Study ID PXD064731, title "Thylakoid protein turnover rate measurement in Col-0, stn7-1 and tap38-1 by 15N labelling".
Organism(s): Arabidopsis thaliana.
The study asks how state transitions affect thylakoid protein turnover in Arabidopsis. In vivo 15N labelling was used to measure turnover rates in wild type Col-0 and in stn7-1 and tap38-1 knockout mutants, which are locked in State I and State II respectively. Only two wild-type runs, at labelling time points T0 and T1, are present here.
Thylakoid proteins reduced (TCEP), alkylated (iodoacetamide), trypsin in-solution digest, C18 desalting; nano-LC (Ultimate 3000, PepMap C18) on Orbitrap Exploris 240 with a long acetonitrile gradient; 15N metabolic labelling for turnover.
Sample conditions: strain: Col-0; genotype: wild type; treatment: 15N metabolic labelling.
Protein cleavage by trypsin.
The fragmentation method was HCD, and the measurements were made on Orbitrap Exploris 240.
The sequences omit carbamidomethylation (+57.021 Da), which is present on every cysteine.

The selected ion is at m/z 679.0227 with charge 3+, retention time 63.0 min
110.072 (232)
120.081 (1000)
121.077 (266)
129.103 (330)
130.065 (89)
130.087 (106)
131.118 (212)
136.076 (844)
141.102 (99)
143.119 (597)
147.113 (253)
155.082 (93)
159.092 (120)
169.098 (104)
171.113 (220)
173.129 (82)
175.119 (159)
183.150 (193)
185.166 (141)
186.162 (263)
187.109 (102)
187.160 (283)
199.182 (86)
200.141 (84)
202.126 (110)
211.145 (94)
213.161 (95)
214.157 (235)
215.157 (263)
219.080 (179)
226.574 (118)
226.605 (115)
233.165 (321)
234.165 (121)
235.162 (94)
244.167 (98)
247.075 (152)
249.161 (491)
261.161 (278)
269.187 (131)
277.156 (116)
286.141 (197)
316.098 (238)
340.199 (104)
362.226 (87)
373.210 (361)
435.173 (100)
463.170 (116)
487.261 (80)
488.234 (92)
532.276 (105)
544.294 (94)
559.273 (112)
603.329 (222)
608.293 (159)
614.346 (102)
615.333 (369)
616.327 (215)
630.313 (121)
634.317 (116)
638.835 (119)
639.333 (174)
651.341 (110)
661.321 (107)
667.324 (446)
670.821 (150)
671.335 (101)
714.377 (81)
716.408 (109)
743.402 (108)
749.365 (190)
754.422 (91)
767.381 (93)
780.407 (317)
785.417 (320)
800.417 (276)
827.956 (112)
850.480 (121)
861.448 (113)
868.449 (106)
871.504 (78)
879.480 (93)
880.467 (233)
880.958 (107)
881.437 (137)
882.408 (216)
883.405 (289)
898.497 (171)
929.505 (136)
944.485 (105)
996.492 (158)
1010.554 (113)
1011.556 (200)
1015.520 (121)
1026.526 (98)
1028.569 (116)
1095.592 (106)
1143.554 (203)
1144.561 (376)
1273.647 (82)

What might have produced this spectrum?
1. LYPGGKFFDPLGLAADPEK [0.99]

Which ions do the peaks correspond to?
{"120.081": "immonium F", "129.103": "y1-18", "130.065": "y2-17(2+)", "130.087": "y1-17", "136.076": "immonium Y", "147.113": "y1", "187.109": "y3(2+)", "249.161": "a2", "277.156": "b2", "340.199": "int. PGGK", "373.210": "y3", "488.234": "y4", "559.273": "y5", "630.313": "y6", "743.402": "y7", "800.417": "y8", "880.467": "b17(2+)", "1010.554": "y10"}

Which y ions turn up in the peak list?
y1, y3, y4, y5, y6, y7, y8 and y10.

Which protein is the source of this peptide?
Chlorophyll a-b binding protein CP29.1, chloroplastic (LHCB4.1, Q07473), residues 216 to 234; the same sequence is also encoded elsewhere (other genes: 1).